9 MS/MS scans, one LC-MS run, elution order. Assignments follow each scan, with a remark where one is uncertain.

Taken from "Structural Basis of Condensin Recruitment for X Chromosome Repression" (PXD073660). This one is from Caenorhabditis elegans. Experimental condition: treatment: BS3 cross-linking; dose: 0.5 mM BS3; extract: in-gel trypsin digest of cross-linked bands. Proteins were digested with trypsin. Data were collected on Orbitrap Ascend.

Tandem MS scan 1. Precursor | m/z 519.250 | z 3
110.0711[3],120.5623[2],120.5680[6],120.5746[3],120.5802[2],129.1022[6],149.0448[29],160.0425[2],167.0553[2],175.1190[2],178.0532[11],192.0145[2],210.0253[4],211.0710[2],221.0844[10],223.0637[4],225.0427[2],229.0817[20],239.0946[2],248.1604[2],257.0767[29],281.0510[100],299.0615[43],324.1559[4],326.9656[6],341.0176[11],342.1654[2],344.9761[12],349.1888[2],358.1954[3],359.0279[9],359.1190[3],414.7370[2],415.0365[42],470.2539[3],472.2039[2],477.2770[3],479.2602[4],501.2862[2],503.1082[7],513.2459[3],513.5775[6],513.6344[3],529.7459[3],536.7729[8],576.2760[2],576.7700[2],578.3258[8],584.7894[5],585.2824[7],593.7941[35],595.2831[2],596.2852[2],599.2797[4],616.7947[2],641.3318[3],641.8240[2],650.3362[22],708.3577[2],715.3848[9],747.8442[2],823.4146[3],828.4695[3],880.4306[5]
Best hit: [Delta:H(2)C(2)]-DDINDEIHTSSRK [more likely than not, 75%] / none of these [less likely, 25%]
Precursor neutral mass: 1554.728 Da
Annotated peaks: [(477.2770, "y4"), (578.3258, "y5"), (715.3848, "y6"), (358.1954, "y6^2"), (828.4695, "y7"), (414.7370, "y7^2"), (479.2602, "y8^2"), (536.7729, "y9^2"), (593.7941, "y10^2"), (650.3362, "y11^2"), (257.0767, "b2"), (129.1022, "y1-H2O"), (349.1888, "y6-H2O^2"), (470.2539, "y8-H2O^2"), (584.7894, "y10-H2O^2"), (585.2824, "y10-NH3^2"), (641.3318, "y11-H2O^2"), (641.8240, "y11-NH3^2"), (229.0817, "a2"), (342.1654, "a3"), (513.2459, "parent-H2O^3"), (513.5775, "parent-NH3^3"), (359.1190, "int(NDE)"), (472.2039, "int(INDE)"), (110.0711, "Imm-H")]

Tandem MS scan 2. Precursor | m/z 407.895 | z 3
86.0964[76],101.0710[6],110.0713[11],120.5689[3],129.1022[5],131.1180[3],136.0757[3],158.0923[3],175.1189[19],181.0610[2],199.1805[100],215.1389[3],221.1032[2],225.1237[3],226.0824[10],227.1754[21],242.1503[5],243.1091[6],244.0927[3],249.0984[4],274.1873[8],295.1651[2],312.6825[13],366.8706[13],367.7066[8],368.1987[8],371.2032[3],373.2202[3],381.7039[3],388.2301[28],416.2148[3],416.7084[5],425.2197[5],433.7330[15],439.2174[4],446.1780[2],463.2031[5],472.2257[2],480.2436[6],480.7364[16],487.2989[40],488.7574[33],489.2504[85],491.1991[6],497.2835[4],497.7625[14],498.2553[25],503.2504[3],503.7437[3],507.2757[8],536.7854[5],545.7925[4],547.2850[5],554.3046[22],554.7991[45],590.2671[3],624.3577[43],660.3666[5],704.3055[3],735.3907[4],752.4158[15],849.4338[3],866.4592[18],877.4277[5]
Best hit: LLQ[Deamidated]NQHVNVR [highly likely, 95%]
Intensity explained: 60%; Bonds covered: 9 of 9; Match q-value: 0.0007; From protein: Condensin complex subunit 1 (dpy-28, Q9U2M1); Residues: 386-395; Precursor neutral mass: 1220.663 Da
Annotated peaks: [(175.1189, "y1"), (274.1873, "y2"), (388.2301, "y3"), (487.2989, "y4"), (624.3577, "y5"), (312.6825, "y5^2"), (752.4158, "y6"), (866.4592, "y7"), (433.7330, "y7^2"), (498.2553, "y8^2"), (554.7991, "y9^2"), (227.1754, "b2"), (158.0923, "y1-NH3"), (371.2032, "y3-NH3"), (849.4338, "y7-NH3"), (425.2197, "y7-NH3^2"), (199.1805, "a2"), (243.1091, "int(NQ)"), (244.0927, "int(Q[Deamidated]N)"), (86.0964, "Imm-L/I"), (101.0710, "Imm-Q"), (110.0713, "Imm-H")]

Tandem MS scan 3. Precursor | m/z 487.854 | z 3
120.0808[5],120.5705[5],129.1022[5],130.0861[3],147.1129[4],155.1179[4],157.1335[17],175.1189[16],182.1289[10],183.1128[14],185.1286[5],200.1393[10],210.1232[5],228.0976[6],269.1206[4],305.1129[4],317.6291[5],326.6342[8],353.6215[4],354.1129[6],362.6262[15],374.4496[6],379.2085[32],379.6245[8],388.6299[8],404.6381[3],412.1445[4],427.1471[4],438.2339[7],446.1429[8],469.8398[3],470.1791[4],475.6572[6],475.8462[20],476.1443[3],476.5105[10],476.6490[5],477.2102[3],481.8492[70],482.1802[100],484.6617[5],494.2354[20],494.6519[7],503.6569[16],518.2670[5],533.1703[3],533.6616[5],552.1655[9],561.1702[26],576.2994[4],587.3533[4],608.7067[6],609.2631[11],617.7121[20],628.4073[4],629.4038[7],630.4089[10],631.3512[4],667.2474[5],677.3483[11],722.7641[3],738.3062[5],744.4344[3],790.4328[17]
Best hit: QVLDDDEDDGFR with a calcium ion in place of two protons (+37.947 Da); the site is not settled [highly likely, 90%]
From protein: Condensin complex subunit dpy-26 (dpy-26, G5EGE9); Residues: 16-27; Precursor neutral mass: 1460.540 Da
Annotated peaks: [(175.1189, "y1"), (379.2085, "y3"), (494.2354, "y4"), (609.2631, "y5"), (738.3062, "y6"), (446.1429, "y7^2"), (503.6569, "y8^2"), (561.1702, "y9^2"), (374.4496, "y9^3"), (617.7121, "y10^2"), (412.1445, "y10^3"), (667.2474, "y11^2"), (477.2102, "y4-NH3"), (494.6519, "y8-H2O^2"), (552.1655, "y9-H2O^2"), (608.7067, "y10-H2O^2"), (210.1232, "b2-H2O"), (438.2339, "b4-H2O"), (200.1393, "a2"), (481.8492, "parent-H2O^3"), (482.1802, "parent-NH3^3"), (120.0808, "Imm-F")]

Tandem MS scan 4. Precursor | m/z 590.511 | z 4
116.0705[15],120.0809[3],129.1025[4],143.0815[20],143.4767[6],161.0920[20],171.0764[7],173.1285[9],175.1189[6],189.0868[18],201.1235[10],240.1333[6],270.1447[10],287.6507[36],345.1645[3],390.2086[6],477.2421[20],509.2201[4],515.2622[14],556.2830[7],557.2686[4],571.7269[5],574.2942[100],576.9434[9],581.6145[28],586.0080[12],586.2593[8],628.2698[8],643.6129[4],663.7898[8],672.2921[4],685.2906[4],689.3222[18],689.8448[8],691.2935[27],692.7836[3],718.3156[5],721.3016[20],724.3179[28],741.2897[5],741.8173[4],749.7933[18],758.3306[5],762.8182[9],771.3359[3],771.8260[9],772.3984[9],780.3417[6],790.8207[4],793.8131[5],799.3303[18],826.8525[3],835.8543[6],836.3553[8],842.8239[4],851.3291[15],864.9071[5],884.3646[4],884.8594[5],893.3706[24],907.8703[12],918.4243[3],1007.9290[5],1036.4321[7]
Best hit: no confident match
Precursor neutral mass: 2358.015 Da

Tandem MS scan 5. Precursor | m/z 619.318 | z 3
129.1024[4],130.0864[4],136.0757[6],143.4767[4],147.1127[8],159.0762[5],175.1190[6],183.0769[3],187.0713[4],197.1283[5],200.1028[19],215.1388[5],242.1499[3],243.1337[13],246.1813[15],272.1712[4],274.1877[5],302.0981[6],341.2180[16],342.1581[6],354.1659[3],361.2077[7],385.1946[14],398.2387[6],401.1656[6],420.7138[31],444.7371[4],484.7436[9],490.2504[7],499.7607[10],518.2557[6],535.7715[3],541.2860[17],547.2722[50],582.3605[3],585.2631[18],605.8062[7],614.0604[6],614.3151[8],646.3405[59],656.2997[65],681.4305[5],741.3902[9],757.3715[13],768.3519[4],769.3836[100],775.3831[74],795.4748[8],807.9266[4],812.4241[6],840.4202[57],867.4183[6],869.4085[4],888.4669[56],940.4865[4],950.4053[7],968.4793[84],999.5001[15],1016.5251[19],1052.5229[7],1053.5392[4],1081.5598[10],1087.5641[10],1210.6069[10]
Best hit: [Delta:H(2)C(2)]-RSEADALAQLEVGEDVK [about even, 40%] / none of these [about even, 60%]
Precursor neutral mass: 1854.932 Da
Annotated peaks: [(147.1127, "y1"), (246.1813, "y2"), (361.2077, "y3"), (490.2504, "y4"), (547.2722, "y5"), (646.3405, "y6"), (775.3831, "y7"), (888.4669, "y8"), (444.7371, "y8^2"), (1016.5251, "y9"), (1087.5641, "y10"), (200.1028, "b3^2"), (585.2631, "b5"), (656.2997, "b6"), (769.3836, "b7"), (385.1946, "b7^2"), (840.4202, "b8"), (420.7138, "b8^2"), (968.4793, "b9"), (484.7436, "b9^2"), (1081.5598, "b10"), (541.2860, "b10^2"), (1210.6069, "b11"), (605.8062, "b11^2"), (129.1024, "y1-H2O"), (130.0864, "y1-NH3"), (757.3715, "y7-H2O"), (999.5001, "y9-NH3"), (499.7607, "y9-H2O^2"), (535.7715, "y10-NH3^2"), (741.3902, "a7"), (812.4241, "a8"), (940.4865, "a9"), (159.0762, "int(AD-CO)"), (187.0713, "int(AD)"), (215.1388, "int(LE-CO)"), (242.1499, "int(QL)"), (243.1337, "int(LE)"), (302.0981, "int(GED)"), (401.1656, "int(VGED)")]

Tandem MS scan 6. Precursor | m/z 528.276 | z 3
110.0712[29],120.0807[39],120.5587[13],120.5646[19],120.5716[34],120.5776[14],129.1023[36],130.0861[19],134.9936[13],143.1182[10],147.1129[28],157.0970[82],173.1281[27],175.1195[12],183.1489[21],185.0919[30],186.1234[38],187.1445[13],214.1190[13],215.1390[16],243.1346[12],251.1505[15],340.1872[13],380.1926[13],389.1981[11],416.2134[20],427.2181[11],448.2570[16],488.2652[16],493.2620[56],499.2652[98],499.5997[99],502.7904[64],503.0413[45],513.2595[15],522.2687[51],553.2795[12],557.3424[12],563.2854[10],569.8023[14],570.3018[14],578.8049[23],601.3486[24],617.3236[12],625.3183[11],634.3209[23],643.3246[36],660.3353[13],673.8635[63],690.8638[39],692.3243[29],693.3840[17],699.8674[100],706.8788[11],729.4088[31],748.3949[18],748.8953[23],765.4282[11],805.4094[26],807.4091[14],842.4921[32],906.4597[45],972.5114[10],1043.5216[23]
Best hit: SPLEIHTIEDM[Carbamidomethyl]IK [about even, 60%] / SPLEIHTIED[Carbamidomethyl]MIK [less likely, 10%] / none of these [less likely, 30%]
Precursor neutral mass: 1581.806 Da
Annotated peaks, assuming the first: [(147.1129, "y1"), (448.2570, "y3"), (563.2854, "y4"), (692.3243, "y5"), (805.4094, "y6"), (906.4597, "y7"), (1043.5216, "y8"), (578.8049, "y9^2"), (643.3246, "y10^2"), (699.8674, "y11^2"), (748.3949, "y12^2"), (499.2652, "y12^3"), (185.0919, "b2"), (427.2181, "b4"), (129.1023, "y1-H2O"), (130.0861, "y1-NH3"), (513.2595, "y8-H2O^2"), (569.8023, "y9-H2O^2"), (634.3209, "y10-H2O^2"), (690.8638, "y11-H2O^2"), (157.0970, "a2"), (340.1872, "int(PLE)"), (380.1926, "int(EIH)"), (110.0712, "Imm-H"), (499.5997, "y12^3 iso1"), (570.3018, "y9-H2O^2 iso1"), (748.8953, "y12^2 iso1")]

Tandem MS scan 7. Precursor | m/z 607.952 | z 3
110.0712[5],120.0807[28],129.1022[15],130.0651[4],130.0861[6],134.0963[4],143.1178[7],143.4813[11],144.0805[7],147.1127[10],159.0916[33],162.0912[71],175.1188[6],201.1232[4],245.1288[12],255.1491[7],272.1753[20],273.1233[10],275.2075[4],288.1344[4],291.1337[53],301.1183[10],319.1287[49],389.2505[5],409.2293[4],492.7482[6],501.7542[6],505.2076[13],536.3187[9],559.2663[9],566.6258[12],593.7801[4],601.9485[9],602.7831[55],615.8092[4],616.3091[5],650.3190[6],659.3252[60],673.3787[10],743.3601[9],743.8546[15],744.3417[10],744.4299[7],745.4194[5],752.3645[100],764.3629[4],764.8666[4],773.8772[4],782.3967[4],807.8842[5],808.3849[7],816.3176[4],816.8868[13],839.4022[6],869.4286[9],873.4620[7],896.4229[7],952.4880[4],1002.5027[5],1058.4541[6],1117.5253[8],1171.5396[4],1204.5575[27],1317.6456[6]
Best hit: [Acetyl]-FEWLSDEEAHFNKK [more likely than not, 75%] / none of these [less likely, 25%]
Precursor neutral mass: 1820.834 Da
Annotated peaks: [(147.1127, "y1"), (275.2075, "y2"), (389.2505, "y3"), (536.3187, "y4"), (673.3787, "y5"), (873.4620, "y7"), (1002.5027, "y8"), (501.7542, "y8^2"), (1117.5253, "y9"), (559.2663, "y9^2"), (1204.5575, "y10"), (602.7831, "y10^2"), (1317.6456, "y11"), (659.3252, "y11^2"), (752.3645, "y12^2"), (816.8868, "y13^2"), (319.1287, "b2"), (505.2076, "b3"), (129.1022, "y1-H2O"), (130.0861, "y1-NH3"), (492.7482, "y8-H2O^2"), (593.7801, "y10-H2O^2"), (650.3190, "y11-H2O^2"), (743.3601, "y12-H2O^2"), (743.8546, "y12-NH3^2"), (807.8842, "y13-H2O^2"), (301.1183, "b2-H2O"), (162.0912, "a1"), (291.1337, "a2"), (601.9485, "parent-H2O^3"), (201.1232, "int(LS)"), (110.0712, "Imm-H"), (120.0807, "Imm-F"), (159.0916, "Imm-W"), (808.3849, "y13-H2O^2 iso1")]

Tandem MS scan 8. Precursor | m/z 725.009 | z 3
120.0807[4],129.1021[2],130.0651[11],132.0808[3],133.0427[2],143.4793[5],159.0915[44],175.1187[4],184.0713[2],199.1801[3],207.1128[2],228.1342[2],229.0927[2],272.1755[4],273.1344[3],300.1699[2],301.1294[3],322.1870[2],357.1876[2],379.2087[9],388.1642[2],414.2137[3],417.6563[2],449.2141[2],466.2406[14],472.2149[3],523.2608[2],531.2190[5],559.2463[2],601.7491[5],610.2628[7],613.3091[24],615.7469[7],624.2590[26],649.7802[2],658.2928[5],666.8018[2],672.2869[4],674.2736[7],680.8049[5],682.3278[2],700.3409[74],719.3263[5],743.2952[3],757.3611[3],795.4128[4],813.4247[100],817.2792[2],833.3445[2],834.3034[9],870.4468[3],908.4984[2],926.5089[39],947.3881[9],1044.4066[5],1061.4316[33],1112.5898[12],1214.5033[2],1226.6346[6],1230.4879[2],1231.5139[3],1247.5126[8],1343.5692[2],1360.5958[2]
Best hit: [Carbamidomethyl]-GNKDSDC[Carbamidomethyl]LNWLLSFSGFR [less likely, 30%] / GNK[Carbamidomethyl]DSDC[Carbamidomethyl]LNWLLSFSGFR [less likely, 20%] / none of these [about even, 50%]
Precursor neutral mass: 2172.005 Da
Annotated peaks, assuming the first: [(175.1187, "y1"), (322.1870, "y2"), (379.2087, "y3"), (466.2406, "y4"), (613.3091, "y5"), (700.3409, "y6"), (813.4247, "y7"), (926.5089, "y8"), (1112.5898, "y9"), (1226.6346, "y10"), (229.0927, "b2"), (357.1876, "b3"), (472.2149, "b4"), (559.2463, "b5"), (674.2736, "b6"), (834.3034, "b7"), (417.6563, "b7^2"), (947.3881, "b8"), (1061.4316, "b9"), (531.2190, "b9^2"), (1247.5126, "b10"), (624.2590, "b10^2"), (1360.5958, "b11"), (680.8049, "b11^2"), (449.2141, "y4-NH3"), (682.3278, "y6-H2O"), (795.4128, "y7-H2O"), (908.4984, "y8-H2O"), (817.2792, "b7-NH3"), (1044.4066, "b9-NH3"), (1230.4879, "b10-NH3"), (615.7469, "b10-NH3^2"), (1343.5692, "b11-NH3"), (672.2869, "b11-NH3^2"), (719.3263, "parent-NH3^3"), (228.1342, "int(LN)"), (272.1755, "int(WL-CO)"), (273.1344, "int(NW-CO)"), (300.1699, "int(WL)"), (301.1294, "int(NW)"), (388.1642, "int(C[Carbamidomethyl]LN)"), (414.2137, "int(LNW)"), (120.0807, "Imm-F"), (133.0427, "Imm-C(cam)"), (159.0915, "Imm-W")]

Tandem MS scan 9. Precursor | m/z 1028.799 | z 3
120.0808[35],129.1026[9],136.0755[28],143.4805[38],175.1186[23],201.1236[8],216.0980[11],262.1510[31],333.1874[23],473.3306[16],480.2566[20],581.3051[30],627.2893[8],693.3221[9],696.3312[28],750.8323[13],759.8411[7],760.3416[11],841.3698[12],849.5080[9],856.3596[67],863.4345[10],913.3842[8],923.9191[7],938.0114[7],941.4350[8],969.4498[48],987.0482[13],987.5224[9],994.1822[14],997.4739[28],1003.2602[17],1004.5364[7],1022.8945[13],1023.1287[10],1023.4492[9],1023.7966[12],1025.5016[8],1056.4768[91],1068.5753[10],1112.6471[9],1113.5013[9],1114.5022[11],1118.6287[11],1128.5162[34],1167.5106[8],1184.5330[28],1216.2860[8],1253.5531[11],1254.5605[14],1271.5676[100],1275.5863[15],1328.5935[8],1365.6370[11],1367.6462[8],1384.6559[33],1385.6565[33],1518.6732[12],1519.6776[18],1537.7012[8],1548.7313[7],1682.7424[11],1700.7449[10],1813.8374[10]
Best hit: unidentified
Precursor neutral mass: 3083.375 Da